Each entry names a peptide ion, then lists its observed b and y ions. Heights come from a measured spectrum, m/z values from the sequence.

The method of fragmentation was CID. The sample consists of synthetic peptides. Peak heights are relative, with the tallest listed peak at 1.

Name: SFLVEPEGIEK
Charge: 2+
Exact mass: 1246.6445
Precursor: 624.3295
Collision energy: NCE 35
1) 235.11[0.209] b2
2) 276.16[0.038] y2
3) 288.16[0.001] y5(2+)
4) 336.68[0.001] y6(2+)
5) 348.19[0.416] b3
6) 389.24[0.004] y3
7) 401.20[0.010] y7(2+)
8) 446.26[0.032] y4
9) 447.26[0.320] b4
10) 450.74[0.005] y8(2+)
11) 507.28[0.354] y9(2+)
12) 575.30[0.014] y5
13) 576.30[0.316] b5
14) 580.81[0.014] y10(2+)
15) 672.36[0.756] y6
16) 673.36[0.137] b6
17) 801.40[1.000] y7
18) 802.40[0.217] b7
19) 859.42[0.005] b8
20) 900.47[0.617] y8
21) 972.50[0.080] b9
22) 1013.55[0.309] y9
23) 1101.55[0.027] b10
24) 1160.62[0.001] y10

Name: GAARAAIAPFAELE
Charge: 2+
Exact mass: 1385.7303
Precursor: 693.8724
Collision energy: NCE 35
1) 200.10[0.001] b3
2) 261.14[0.095] y2
3) 341.70[0.001] b8(2+)
4) 356.20[0.016] b4
5) 390.19[0.032] y3
6) 390.23[0.032] b9(2+)
7) 427.24[0.026] b5
8) 461.22[0.037] y4
9) 463.76[0.012] b10(2+)
10) 498.28[0.070] b6
11) 499.28[0.072] b11(2+)
12) 563.80[0.754] b12(2+)
13) 594.32[0.006] y11(2+)
14) 608.29[0.015] y5
15) 611.36[0.781] b7
16) 620.35[1.000] b13(2+)
17) 665.36[0.002] y13(2+)
18) 682.40[0.827] b8
19) 705.35[0.668] y6
20) 776.38[0.634] y7
21) 779.45[0.017] b9
22) 889.47[0.053] y8
23) 926.52[0.101] b10
24) 960.50[0.015] y9
25) 997.56[0.148] b11
26) 1031.54[0.014] y10
27) 1126.60[0.348] b12
28) 1187.64[0.001] y11
29) 1239.68[0.016] b13
30) 1258.68[0.001] y12

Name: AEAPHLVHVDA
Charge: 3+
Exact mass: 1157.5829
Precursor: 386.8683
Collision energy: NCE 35
1) 201.09[0.149] b2
2) 205.08[0.027] y2
3) 221.11[0.001] y4(2+)
4) 253.62[0.023] b5(2+)
5) 272.12[0.015] b3
6) 304.15[0.012] y3
7) 310.16[0.007] b6(2+)
8) 327.18[0.009] y6(2+)
9) 369.18[0.009] b4
10) 395.71[0.188] y7(2+)
11) 428.23[0.054] b8(2+)
12) 441.21[0.007] y4
13) 444.24[0.104] y8(2+)
14) 477.76[0.023] b9(2+)
15) 479.76[1.000] y9(2+)
16) 506.24[0.007] b5
17) 535.27[0.189] b10(2+)
18) 540.28[0.015] y5
19) 544.28[0.236] y10(2+)
20) 619.32[0.001] b6
21) 653.36[0.016] y6
22) 718.39[0.002] b7
23) 790.42[0.005] y7
24) 855.45[0.003] b8
25) 887.47[0.002] y8
26) 958.51[0.001] y9

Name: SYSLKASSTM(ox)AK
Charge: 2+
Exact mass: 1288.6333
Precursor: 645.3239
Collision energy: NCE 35
1) 218.15[0.029] y2
2) 251.10[0.108] b2
3) 325.68[0.007] b6(2+)
4) 338.13[0.196] b3
5) 356.17[0.005] y7(2+)
6) 365.19[0.037] y3
7) 369.20[0.015] b7(2+)
8) 412.71[0.012] b8(2+)
9) 420.22[0.082] y8(2+)
10) 451.22[0.054] b4
11) 463.23[0.013] b9(2+)
12) 466.23[0.054] y4
13) 476.76[0.085] y9(2+)
14) 520.28[0.262] y10(2+)
15) 536.75[0.038] b10(2+)
16) 553.27[0.122] y5
17) 572.27[0.023] b11(2+)
18) 579.31[0.054] b5
19) 601.81[0.086] y11(2+)
20) 640.30[0.078] y6
21) 650.35[0.045] b6
22) 711.33[1.000] y7
23) 737.38[0.052] b7
24) 824.41[0.040] b8
25) 839.43[0.421] y8
26) 925.46[0.024] b9
27) 952.51[0.096] y9
28) 1039.55[0.108] y10
29) 1072.50[0.030] b10
30) 1143.54[0.038] b11
31) 1202.61[0.004] y11

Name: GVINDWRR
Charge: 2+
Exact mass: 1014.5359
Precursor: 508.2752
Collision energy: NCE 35
1) 157.10[0.038] b2
2) 175.12[0.310] y1
3) 270.18[0.084] b3
4) 316.67[0.197] y4(2+)
5) 331.22[0.023] y2
6) 373.69[0.220] y5(2+)
7) 384.22[0.019] b4
8) 421.22[0.013] b7(2+)
9) 430.23[0.339] y6(2+)
10) 479.76[0.040] y7(2+)
11) 499.25[1.000] b5
12) 517.30[0.618] y3
13) 632.33[0.062] y4
14) 685.33[0.030] b6
15) 746.37[0.065] y5
16) 841.43[0.370] b7
17) 859.45[0.196] y6
18) 958.52[0.001] y7

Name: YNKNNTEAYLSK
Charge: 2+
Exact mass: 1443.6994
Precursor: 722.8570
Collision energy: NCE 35
1) 234.14[0.107] y2
2) 278.11[0.089] b2
3) 347.23[0.168] y3
4) 368.17[0.009] b6(2+)
5) 406.21[0.075] b3
6) 406.21[0.075] y7(2+)
7) 463.23[0.002] y8(2+)
8) 468.21[0.009] b8(2+)
9) 510.29[0.194] y4
10) 520.25[0.123] b4
11) 520.26[0.123] y9(2+)
12) 581.33[0.296] y5
13) 584.30[1.000] y10(2+)
14) 606.29[0.016] b10(2+)
15) 634.29[0.072] b5
16) 641.33[0.268] y11(2+)
17) 649.80[0.066] b11(2+)
18) 710.37[0.152] y6
19) 735.34[0.041] b6
20) 811.42[0.186] y7
21) 864.38[0.117] b7
22) 925.46[0.290] y8
23) 935.42[0.114] b8
24) 1039.51[0.928] y9
25) 1098.49[0.144] b9
26) 1167.60[0.188] y10
27) 1211.57[0.201] b10
28) 1281.64[0.034] y11
29) 1298.60[0.089] b11

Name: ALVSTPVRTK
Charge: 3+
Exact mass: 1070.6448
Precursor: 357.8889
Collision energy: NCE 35
1) 147.11[0.002] y1
2) 185.13[0.114] b2
3) 248.16[0.001] y2
4) 252.17[0.001] y4(2+)
5) 284.20[0.020] b3
6) 300.70[0.010] y5(2+)
7) 371.23[0.002] b4
8) 394.73[0.109] y7(2+)
9) 404.26[0.001] y3
10) 444.27[1.000] y8(2+)
11) 463.28[0.001] b9(2+)
12) 472.28[0.003] b5
13) 500.81[0.024] y9(2+)
14) 503.33[0.001] y4
15) 569.33[0.001] b6
16) 600.38[0.009] y5
17) 701.43[0.001] y6
18) 788.46[0.001] y7

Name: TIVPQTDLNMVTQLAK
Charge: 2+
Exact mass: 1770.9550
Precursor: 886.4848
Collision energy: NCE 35
1) 314.21[0.008] b3
2) 331.23[0.004] y3
3) 411.26[0.001] b4
4) 459.29[0.003] y4
5) 509.29[0.001] y9(2+)
6) 539.32[0.001] b5
7) 560.34[0.017] y5
8) 617.33[0.001] y11(2+)
9) 640.37[0.004] b6
10) 659.41[0.009] y6
11) 681.36[0.003] y12(2+)
12) 729.88[1.000] y13(2+)
13) 755.39[0.004] b7
14) 779.42[0.180] y14(2+)
15) 790.45[0.009] y7
16) 868.48[0.013] b8
17) 904.49[0.016] y8
18) 982.52[0.003] b9
19) 1017.58[0.012] y9
20) 1113.56[0.003] b10
21) 1132.60[0.018] y10
22) 1212.63[0.009] b11
23) 1233.65[0.022] y11
24) 1313.68[0.006] b12
25) 1361.71[0.004] y12
26) 1441.74[0.005] b13
27) 1458.76[0.081] y13
28) 1554.82[0.005] b14
29) 1557.83[0.005] y14
30) 1625.86[0.004] b15

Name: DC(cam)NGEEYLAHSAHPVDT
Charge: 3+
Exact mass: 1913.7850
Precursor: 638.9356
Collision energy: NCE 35
1) 235.09[0.024] y2
2) 276.06[0.125] b2
3) 320.16[0.004] y6(2+)
4) 334.16[0.001] y3
5) 390.11[0.016] b3
6) 431.21[0.093] y4
7) 432.20[0.041] y8(2+)
8) 447.13[0.020] b4
9) 467.72[0.041] y9(2+)
10) 524.26[0.088] y10(2+)
11) 568.27[0.020] y5
12) 576.17[0.023] b5
13) 595.23[0.049] b10(2+)
14) 605.80[0.132] y11(2+)
15) 670.32[0.138] y12(2+)
16) 674.27[0.010] b12(2+)
17) 705.21[0.054] b6
18) 726.34[0.055] y7
19) 734.84[0.093] y13(2+)
20) 742.80[0.112] b13(2+)
21) 763.35[0.399] y14(2+)
22) 820.37[1.000] y15(2+)
23) 840.86[0.152] b15(2+)
24) 863.40[0.023] y8
25) 868.28[0.133] b7
26) 898.37[0.097] b16(2+)
27) 900.39[0.012] y16(2+)
28) 934.44[0.023] y9
29) 981.36[0.011] b8
30) 1047.52[0.015] y10
31) 1052.40[0.002] b9
32) 1189.46[0.001] b10
33) 1210.59[0.015] y11
34) 1347.53[0.005] b12
35) 1468.67[0.001] y13